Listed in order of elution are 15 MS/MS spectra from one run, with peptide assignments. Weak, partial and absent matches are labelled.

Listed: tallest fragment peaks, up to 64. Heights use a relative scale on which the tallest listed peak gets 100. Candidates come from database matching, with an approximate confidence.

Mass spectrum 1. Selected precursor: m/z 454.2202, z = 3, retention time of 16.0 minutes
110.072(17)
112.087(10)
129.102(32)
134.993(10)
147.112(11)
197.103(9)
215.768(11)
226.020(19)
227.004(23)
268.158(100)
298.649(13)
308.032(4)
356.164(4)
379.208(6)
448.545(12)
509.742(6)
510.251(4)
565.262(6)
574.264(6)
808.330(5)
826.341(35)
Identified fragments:
imm(H) 110.072
imm(R-NH3) 112.087
b2-NH3 197.103
y4²⁺ 268.158
b7²⁺ 356.164
precursor-NH3³⁺ 448.545
y9²⁺ 509.742
b10²⁺ 565.262
y10²⁺ 574.264
b8-H2O 808.330
b8 826.341
Possible peptides: {"GREGSHSDFRGR": "probable, 90%"}
Modifications: none; Chemical formula: C54H85N23O19; Bond coverage: 5 of 11

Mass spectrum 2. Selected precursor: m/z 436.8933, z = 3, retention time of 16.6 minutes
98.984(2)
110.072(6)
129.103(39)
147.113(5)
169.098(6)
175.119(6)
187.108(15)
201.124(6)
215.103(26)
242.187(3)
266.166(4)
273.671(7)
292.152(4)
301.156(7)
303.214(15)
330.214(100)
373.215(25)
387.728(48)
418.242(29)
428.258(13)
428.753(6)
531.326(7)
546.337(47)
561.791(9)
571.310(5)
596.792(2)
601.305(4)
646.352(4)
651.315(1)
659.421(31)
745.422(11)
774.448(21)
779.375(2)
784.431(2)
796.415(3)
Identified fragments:
imm(H) 110.072
b2-NH3 169.098
y1 175.119
b3 301.156
y5 571.310
y7 784.431
Possible peptides: {"KGDHSNVEAVPR": "possible, 60%"}
Looks chimeric with: VDIKDRK, charge 2, m/z 437.26; its peaks: y1 147.113, b2 215.103, y2 303.214, y3 418.242, y4 546.337, y5 659.421, y6 774.448

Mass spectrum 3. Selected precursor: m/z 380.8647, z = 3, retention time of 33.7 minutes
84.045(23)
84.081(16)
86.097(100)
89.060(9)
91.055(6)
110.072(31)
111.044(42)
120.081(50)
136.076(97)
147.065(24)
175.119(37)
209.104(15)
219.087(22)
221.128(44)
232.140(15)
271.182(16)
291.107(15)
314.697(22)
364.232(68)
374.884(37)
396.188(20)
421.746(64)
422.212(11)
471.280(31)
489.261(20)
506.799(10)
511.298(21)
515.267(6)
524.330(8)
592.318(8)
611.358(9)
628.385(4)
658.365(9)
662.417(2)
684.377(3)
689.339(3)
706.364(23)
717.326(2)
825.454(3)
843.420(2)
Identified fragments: none made
Possible peptides: unknown

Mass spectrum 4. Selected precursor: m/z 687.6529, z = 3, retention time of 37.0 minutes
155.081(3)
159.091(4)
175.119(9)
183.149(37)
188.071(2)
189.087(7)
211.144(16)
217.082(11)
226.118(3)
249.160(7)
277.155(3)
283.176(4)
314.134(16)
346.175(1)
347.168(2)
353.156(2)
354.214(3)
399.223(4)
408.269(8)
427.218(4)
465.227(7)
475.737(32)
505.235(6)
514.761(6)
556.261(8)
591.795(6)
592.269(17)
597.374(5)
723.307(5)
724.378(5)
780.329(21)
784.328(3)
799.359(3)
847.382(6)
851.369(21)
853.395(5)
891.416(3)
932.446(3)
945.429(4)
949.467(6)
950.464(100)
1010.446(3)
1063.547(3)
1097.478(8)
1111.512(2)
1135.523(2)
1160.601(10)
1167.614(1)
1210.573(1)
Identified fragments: none made
Possible peptides: no confident match

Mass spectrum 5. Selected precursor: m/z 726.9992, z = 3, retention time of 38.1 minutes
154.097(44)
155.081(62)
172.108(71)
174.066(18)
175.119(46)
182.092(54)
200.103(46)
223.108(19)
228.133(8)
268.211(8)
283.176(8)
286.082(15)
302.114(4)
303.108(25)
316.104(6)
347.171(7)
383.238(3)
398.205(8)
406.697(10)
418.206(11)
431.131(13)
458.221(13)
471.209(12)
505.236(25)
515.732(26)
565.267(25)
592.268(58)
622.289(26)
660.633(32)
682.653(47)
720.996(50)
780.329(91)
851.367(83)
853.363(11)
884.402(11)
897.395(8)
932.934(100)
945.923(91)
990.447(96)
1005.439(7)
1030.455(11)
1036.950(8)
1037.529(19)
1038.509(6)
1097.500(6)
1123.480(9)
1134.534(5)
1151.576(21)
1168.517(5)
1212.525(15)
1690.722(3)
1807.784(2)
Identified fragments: none made
Possible peptides: no peptide assigned

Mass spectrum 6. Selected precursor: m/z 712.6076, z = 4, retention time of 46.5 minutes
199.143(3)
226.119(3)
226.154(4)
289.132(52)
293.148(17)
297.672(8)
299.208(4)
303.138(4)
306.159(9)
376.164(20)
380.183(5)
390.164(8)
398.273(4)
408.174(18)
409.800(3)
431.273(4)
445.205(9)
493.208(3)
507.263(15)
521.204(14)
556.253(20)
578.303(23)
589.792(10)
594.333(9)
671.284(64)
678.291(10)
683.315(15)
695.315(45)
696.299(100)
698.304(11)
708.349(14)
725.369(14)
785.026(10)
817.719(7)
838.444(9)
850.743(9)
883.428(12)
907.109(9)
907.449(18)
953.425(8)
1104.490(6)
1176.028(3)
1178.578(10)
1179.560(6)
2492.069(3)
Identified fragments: none made
Possible peptides: unknown

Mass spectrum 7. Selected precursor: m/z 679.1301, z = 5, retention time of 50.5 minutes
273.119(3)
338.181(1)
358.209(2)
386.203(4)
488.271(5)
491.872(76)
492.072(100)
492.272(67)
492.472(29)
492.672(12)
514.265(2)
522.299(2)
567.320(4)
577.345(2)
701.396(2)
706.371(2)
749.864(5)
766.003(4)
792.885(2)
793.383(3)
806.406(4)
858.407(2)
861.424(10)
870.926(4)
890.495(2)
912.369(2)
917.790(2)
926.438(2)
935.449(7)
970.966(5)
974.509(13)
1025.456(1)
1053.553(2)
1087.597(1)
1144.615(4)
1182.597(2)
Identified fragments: none made
Possible peptides: no confident match

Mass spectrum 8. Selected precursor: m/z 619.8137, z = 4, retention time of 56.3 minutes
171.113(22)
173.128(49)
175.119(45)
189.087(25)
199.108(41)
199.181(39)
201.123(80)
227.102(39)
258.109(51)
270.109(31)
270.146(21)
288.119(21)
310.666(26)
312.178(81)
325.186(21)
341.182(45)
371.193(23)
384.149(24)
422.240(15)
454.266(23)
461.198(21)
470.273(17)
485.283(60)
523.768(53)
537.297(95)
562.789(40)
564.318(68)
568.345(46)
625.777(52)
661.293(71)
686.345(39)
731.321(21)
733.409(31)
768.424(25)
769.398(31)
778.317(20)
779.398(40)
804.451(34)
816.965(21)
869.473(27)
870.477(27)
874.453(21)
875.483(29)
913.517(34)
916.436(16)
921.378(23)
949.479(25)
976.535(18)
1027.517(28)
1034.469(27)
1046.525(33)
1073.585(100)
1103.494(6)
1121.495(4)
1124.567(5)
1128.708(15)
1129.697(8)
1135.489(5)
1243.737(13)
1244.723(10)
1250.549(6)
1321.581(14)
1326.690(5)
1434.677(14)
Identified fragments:
b5-H2O²⁺ 270.146
y3 422.240
b4 470.273
b12²⁺ 661.293
b6 686.345
b7-H2O 769.398
y7 913.517
b8 916.436
b12 1321.581
y11 1326.690
Possible peptides: {"RLEASETESFGNEIYTVKFQK": "possible, 55%"}

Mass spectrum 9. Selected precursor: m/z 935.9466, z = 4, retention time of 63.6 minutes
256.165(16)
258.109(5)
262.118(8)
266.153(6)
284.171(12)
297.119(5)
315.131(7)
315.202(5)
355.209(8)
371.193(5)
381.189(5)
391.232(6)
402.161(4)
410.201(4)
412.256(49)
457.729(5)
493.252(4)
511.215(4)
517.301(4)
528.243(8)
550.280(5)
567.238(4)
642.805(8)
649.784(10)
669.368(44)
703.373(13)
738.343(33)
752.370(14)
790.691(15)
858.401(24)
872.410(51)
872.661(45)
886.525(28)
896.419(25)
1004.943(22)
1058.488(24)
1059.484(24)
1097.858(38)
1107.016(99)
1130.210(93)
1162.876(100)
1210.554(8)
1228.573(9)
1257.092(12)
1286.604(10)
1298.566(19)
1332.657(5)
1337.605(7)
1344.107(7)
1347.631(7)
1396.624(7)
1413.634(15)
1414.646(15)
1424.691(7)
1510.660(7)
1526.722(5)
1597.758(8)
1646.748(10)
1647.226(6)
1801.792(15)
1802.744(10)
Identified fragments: none made
Possible peptides: unassigned

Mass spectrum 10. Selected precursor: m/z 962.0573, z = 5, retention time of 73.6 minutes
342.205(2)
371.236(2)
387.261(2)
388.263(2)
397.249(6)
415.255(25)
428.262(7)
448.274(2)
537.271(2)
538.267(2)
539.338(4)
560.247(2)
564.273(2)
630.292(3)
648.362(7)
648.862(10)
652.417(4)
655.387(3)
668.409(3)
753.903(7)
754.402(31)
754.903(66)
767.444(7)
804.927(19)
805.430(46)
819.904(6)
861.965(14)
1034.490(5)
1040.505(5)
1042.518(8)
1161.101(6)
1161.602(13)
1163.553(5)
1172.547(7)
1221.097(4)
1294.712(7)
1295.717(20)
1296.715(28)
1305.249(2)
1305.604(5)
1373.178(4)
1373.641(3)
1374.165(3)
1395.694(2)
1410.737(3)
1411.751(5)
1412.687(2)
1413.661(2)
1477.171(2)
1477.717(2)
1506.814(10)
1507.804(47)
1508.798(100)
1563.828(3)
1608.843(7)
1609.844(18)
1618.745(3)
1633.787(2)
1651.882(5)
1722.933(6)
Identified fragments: none made
Possible peptides: unidentified

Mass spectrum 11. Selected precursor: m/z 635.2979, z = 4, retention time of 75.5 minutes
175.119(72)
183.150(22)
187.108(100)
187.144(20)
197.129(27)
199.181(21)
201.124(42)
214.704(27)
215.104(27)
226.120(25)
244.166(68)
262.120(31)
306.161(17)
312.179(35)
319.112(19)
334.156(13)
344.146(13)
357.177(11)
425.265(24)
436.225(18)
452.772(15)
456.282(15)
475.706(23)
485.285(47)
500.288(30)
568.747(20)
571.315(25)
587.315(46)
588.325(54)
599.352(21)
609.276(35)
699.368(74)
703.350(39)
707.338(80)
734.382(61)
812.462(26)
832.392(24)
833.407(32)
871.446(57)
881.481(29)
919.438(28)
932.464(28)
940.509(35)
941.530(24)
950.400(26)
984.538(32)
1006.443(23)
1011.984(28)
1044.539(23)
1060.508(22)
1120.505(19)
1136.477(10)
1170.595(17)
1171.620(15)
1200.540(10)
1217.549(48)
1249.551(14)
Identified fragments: none made
Possible peptides: none found

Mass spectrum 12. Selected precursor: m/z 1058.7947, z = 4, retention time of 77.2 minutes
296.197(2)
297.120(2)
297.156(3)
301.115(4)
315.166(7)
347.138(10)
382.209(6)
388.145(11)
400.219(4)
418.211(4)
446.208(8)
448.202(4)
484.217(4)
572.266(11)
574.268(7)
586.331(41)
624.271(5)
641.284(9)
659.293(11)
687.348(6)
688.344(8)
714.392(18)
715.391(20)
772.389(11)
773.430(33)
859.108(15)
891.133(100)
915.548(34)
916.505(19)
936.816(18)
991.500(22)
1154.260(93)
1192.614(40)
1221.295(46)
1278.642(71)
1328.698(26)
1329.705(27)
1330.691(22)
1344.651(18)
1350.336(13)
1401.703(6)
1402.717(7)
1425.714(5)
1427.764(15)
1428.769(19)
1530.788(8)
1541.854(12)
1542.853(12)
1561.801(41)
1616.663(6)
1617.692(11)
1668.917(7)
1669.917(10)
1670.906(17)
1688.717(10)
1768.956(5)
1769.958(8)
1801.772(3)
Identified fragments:
int QGD 301.115
b4-H2O 382.209
int SQGD 388.145
b4 400.219
b6 572.266
b7-H2O 641.284
b7 659.293
b8 772.389
y14²⁺ 773.430
y24³⁺ 891.133
y9 915.548
y25³⁺ 936.816
y32³⁺ 1154.260
y23-H2O²⁺ 1278.642
b27²⁺ 1425.714
b16 1561.801
Possible peptides: {"LASQGDSIGSQLGPIHPPPRTSMTEEYRVPDGMVGLIIGR": "possible, 60%"}

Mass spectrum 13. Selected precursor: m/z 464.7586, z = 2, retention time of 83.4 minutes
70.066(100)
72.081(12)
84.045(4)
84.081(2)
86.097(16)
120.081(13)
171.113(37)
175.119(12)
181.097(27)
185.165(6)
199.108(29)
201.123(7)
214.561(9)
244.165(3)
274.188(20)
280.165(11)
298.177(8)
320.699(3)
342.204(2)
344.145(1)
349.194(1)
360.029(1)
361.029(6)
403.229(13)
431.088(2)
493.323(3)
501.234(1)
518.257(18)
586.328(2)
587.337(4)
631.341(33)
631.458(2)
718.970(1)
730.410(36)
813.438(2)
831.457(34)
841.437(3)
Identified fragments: none made
Possible peptides: none found

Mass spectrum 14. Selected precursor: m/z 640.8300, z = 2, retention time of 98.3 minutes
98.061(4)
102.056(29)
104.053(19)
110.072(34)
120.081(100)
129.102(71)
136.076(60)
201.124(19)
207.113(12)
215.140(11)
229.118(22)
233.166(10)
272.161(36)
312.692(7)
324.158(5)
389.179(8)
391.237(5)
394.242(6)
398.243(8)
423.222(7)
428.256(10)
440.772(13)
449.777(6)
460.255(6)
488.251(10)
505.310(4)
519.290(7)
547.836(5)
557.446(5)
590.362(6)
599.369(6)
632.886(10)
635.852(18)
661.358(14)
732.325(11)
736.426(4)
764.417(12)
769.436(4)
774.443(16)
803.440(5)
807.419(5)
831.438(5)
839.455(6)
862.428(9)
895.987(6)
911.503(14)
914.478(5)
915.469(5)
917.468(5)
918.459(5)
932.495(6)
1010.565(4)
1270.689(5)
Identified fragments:
imm(E) 102.056
imm(F) 120.081
y2-NH3 229.118
b3 272.161
int FPGS 389.179
int PGSFV 488.251
b8 807.419
y8 862.428
Possible peptides: {"TGLFPGSFVENI": "possible, 60%"}

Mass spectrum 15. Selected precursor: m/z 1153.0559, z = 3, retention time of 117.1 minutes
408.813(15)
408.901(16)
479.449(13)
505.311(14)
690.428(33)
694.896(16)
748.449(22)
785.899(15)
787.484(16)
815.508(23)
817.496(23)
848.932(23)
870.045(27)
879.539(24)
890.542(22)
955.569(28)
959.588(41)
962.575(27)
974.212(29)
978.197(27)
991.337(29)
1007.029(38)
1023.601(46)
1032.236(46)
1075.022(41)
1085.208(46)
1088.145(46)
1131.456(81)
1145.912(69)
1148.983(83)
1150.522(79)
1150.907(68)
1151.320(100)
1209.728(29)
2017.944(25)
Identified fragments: none made
Possible peptides: unidentified

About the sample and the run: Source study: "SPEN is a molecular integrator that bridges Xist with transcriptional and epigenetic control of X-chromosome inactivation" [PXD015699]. Organism: Mus musculus. The study asks how the Xist-binding protein SPEN mediates gene silencing during X-chromosome loss of activity in mouse embryos and embryonic stem cells. Proteomics after GFP-trap pull-down from nuclear extracts was used to identify protein partners of SPEN's SPOC domain. Sample conditions: material: nuclear extract; extract: GFP-trap immunoprecipitate. The peptides come from proteins digested with trypsin. The measurements used Q Exactive HF-X as the mass spectrometer and HCD for fragmentation.